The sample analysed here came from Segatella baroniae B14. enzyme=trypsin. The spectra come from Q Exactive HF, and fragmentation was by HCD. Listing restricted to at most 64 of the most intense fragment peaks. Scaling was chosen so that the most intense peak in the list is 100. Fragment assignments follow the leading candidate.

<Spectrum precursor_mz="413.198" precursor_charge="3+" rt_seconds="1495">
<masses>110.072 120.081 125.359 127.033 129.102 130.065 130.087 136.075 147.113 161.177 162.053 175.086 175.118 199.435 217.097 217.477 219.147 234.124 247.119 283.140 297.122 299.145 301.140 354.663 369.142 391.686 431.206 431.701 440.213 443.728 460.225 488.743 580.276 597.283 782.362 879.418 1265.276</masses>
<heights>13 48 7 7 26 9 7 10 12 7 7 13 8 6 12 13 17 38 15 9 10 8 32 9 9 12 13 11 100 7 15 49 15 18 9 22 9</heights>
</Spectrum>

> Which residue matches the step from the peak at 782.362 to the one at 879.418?
Between the peaks lies a gap of 97.056, matching proline (P), for which the residue mass is 97.053.

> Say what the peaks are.
110.072 -> H immonium; 120.081 -> F immonium; 175.118 -> y1; 234.124 -> a2; 283.140 -> internal PGQ; 299.145 -> y5 2+; 354.663 -> y6-NH3 2+; 391.686 -> y7 2+; 431.701 -> y8-NH3 2+; 440.213 -> y8 2+; 460.225 -> y4; 488.743 -> y9 2+; 597.283 -> y5; 782.362 -> y7; 879.418 -> y8

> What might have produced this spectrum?
NFPPGQHGNNR
Conf.: 99%

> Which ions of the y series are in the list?
y1, y4, y5, y7, y8 and y9.

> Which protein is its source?
Small ribosomal subunit protein uS4 (rpsD, D8E035), residues 30 to 40.